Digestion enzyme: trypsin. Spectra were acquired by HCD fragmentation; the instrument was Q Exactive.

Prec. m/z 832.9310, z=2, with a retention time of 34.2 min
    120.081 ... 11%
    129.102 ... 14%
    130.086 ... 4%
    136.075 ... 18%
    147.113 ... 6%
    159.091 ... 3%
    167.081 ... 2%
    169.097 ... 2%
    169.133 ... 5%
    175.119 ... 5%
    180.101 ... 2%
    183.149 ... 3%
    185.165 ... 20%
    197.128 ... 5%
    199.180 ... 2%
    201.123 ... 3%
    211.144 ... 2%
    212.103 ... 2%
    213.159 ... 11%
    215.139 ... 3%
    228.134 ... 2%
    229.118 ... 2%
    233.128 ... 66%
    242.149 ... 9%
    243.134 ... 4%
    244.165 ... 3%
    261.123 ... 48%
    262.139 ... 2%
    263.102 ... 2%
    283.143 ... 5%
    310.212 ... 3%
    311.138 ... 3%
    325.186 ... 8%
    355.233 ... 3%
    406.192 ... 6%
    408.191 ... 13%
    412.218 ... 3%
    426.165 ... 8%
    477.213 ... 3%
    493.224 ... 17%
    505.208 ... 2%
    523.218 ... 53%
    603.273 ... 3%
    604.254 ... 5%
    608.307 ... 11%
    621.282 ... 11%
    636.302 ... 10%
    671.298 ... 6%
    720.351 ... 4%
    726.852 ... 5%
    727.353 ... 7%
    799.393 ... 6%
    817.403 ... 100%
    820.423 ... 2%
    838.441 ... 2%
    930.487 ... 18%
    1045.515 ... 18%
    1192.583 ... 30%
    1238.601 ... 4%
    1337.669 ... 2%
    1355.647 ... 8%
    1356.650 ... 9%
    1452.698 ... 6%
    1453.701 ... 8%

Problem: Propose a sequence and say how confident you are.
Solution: VLPYFDIPVQSGSDK
Estimated probability: 99%

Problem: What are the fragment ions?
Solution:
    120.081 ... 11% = immonium F
    129.102 ... 14% = y1-H2O+
    130.086 ... 4% = y1-NH3+
    136.075 ... 18% = immonium Y
    147.113 ... 6% = y1+
    159.091 ... 3% = none
    167.081 ... 2% = none
    169.097 ... 2% = none
    169.133 ... 5% = int. PV-CO
    175.119 ... 5% = none
    180.101 ... 2% = none
    183.149 ... 3% = int. LP-CO
    185.165 ... 20% = a2+
    197.128 ... 5% = int. PV
    199.180 ... 2% = none
    201.123 ... 3% = int. DI-CO
    211.144 ... 2% = int. LP
    212.103 ... 2% = none
    213.159 ... 11% = b2+
    215.139 ... 3% = none
    228.134 ... 2% = int. VQ
    229.118 ... 2% = int. DI
    233.128 ... 66% = int. PY-CO
    242.149 ... 9% = none
    243.134 ... 4% = none
    244.165 ... 3% = none
    261.123 ... 48% = int. PY
    262.139 ... 2% = y2+
    263.102 ... 2% = int. FD
    283.143 ... 5% = int. YF-CO
    310.212 ... 3% = b3+
    311.138 ... 3% = int. YF
    325.186 ... 8% = int. PVQ
    355.233 ... 3% = none
    406.192 ... 6% = y4+
    408.191 ... 13% = int. PYF
    412.218 ... 3% = int. PVQS
    426.165 ... 8% = int. YFD
    477.213 ... 3% = none
    493.224 ... 17% = y5+
    505.208 ... 2% = none
    523.218 ... 53% = int. PYFD
    603.273 ... 3% = y6-H2O+
    604.254 ... 5% = y6-NH3+
    608.307 ... 11% = none
    621.282 ... 11% = y6+
    636.302 ... 10% = int. PYFDI
    671.298 ... 6% = none
    720.351 ... 4% = y7+
    726.852 ... 5% = y13++
    727.353 ... 7% = y13++ iso1
    799.393 ... 6% = y8-H2O+
    817.403 ... 100% = y8+
    820.423 ... 2% = none
    838.441 ... 2% = none
    930.487 ... 18% = y9+
    1045.515 ... 18% = y10+
    1192.583 ... 30% = y11+
    1238.601 ... 4% = none
    1337.669 ... 2% = none
    1355.647 ... 8% = y12+
    1356.650 ... 9% = y12+ iso1
    1452.698 ... 6% = y13+
    1453.701 ... 8% = y13+ iso1

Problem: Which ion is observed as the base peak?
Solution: m/z 817.403 is identified as y8+, representing the last 8 residues (PVQSGSDK), charge 1+.

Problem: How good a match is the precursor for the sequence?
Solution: By calculation the m/z is 832.9301, which means an error of +1.0 ppm.

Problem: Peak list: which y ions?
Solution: y1, y2, y4, y5, y6, y7, y8, y9, y10, y11, y12 and y13.

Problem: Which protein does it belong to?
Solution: 2-methylthioadenine synthetase (COPRO5265_0818, B5Y8R0, Coprothermobacter proteolyticus), residues 233 to 247.